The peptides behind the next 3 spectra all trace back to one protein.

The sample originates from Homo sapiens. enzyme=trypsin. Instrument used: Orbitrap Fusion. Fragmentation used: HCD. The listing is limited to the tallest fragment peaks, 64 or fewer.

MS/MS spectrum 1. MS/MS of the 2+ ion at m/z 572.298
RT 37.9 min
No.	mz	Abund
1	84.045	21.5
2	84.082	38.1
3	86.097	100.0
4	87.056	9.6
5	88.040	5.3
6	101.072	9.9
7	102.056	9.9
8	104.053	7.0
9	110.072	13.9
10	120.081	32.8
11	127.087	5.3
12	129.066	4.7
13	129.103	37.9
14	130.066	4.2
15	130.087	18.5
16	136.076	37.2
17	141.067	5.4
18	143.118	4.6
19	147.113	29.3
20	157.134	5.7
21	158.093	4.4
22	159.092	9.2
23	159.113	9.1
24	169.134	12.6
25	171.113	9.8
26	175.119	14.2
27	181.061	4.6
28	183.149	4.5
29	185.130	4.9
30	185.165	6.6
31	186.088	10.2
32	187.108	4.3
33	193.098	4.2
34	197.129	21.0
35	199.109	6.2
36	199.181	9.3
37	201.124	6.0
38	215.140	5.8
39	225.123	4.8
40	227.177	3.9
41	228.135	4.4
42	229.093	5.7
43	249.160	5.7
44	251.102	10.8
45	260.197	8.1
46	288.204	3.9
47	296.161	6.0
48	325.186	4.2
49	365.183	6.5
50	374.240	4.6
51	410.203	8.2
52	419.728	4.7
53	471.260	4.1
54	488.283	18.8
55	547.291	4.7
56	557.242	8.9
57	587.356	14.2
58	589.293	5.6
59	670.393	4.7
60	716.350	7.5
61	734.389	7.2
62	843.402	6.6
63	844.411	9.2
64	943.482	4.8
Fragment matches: 147.11 y1 | 260.20 y2 | 374.24 y3 | 488.28 y4 | 587.36 y5 | 734.39 y6 | 225.12 b2 | 296.16 b3 | 410.20 b4 | 557.24 b5 | 129.10 y1-H2O | 130.09 y1-NH3 | 471.26 y4-NH3 | 670.39 y6-CH4SO | 84.05 a1 | 197.13 a2 | 84.08 K-NH3 immonium | 86.10 L/I immonium | 87.06 N immonium | 101.07 Q immonium | 104.05 M immonium
Call: (pyro)-QLANM(ox)VNNLK
Match probability: 0.99

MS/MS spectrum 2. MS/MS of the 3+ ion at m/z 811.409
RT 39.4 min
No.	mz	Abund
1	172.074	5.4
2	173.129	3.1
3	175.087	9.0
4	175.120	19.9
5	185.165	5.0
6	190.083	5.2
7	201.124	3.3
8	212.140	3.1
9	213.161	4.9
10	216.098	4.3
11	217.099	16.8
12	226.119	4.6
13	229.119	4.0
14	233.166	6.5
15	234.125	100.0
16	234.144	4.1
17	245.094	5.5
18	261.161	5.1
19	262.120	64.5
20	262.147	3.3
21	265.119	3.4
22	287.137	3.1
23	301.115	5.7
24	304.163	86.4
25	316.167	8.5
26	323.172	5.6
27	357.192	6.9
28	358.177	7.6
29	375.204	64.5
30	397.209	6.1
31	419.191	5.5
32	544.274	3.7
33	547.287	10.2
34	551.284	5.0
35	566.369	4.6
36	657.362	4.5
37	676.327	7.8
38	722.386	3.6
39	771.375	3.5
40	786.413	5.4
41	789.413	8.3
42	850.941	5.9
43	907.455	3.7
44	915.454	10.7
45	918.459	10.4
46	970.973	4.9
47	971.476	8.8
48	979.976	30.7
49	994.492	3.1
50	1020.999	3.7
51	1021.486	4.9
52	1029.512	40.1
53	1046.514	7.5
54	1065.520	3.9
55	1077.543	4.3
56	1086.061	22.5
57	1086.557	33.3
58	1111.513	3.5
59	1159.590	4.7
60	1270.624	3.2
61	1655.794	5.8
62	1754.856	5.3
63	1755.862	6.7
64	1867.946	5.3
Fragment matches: 175.12 y1 | 304.16 y2 | 419.19 y3 | 547.29 y4 | 676.33 y5 | 789.41 y6 | 918.46 y7 | 1046.51 y8 | 1159.59 y9 | 722.39 y11++ | 786.41 y12++ | 850.94 y13++ | 915.45 y14++ | 979.98 y15++ | 1029.51 y16++ | 1086.06 y17++ | 262.12 b2 | 375.20 b3 | 287.14 y2-NH3 | 1270.62 y10-NH3 | 970.97 y15-H2O++ | 971.48 y15-NH3++ | 1021.00 y16-NH3++ | 1077.54 y17-NH3++ | 245.09 b2-NH3 | 357.19 b3-H2O | 358.18 b3-NH3 | 1867.95 b15-H2O | 234.13 a2 | 185.17 int(LV-CO) | 201.12 int(VE-CO) | 213.16 int(LV) | 229.12 int(VE) | 233.17 int(FL-CO) | 261.16 int(FL) | 1086.56 y17++ M+1
Call: NFLVEEEQRQLQELEKDER
Match probability: 0.99

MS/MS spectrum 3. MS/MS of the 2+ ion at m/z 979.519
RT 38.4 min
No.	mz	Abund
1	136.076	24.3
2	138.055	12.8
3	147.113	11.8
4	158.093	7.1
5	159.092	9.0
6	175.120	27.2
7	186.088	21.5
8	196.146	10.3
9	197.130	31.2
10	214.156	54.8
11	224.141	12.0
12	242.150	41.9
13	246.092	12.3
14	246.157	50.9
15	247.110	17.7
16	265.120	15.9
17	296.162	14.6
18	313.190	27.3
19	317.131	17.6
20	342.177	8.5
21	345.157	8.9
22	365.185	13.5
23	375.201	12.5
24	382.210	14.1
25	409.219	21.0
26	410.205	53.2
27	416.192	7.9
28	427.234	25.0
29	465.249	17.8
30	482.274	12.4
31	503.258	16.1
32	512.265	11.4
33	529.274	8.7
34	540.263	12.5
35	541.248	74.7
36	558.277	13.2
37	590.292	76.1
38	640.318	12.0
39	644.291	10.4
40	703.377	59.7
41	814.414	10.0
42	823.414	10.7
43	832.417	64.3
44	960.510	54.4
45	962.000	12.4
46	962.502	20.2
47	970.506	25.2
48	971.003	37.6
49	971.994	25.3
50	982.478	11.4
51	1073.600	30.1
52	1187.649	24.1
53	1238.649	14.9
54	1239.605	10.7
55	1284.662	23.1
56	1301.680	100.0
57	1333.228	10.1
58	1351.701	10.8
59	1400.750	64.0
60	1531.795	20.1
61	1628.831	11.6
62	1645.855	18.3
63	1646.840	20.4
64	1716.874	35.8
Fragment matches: 175.12 y1 | 246.16 y2 | 375.20 y3 | 503.26 y4 | 590.29 y5 | 703.38 y6 | 832.42 y7 | 960.51 y8 | 1073.60 y9 | 1187.65 y10 | 1301.68 y11 | 1400.75 y12 | 1531.80 y13 | 1645.86 y14 | 823.41 y14++ | 1716.87 y15 | 242.15 b2 | 313.19 b3 | 427.23 b4 | 558.28 b5 | 158.09 y1-NH3 | 814.41 y7-H2O | 1284.66 y11-NH3 | 1628.83 y14-NH3 | 224.14 b2-H2O | 296.16 b3-NH3 | 409.22 b4-H2O | 410.21 b4-NH3 | 540.26 b5-H2O | 541.25 b5-NH3 | 640.32 b6-NH3 | 1351.70 b12-NH3 | 214.16 a2 | 970.51 p-H2O++ | 971.00 p-NH3++ | 186.09 int(AN) | 246.09 int(NM) | 317.13 int(ANM) | 342.18 int(NNL)
Call: QLANMVNNLKEISQEAR
Match probability: 0.99

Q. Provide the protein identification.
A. E3 ubiquitin-protein ligase TRIM21 (TRIM21, P19474).

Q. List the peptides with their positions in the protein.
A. QLANMVNNLK (68-77), QLANMVNNLKEISQEAR (68-84), NFLVEEEQRQLQELEKDER (187-205).

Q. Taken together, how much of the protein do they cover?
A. Residues covered: 36; residues in the protein: 475; coverage: 8%.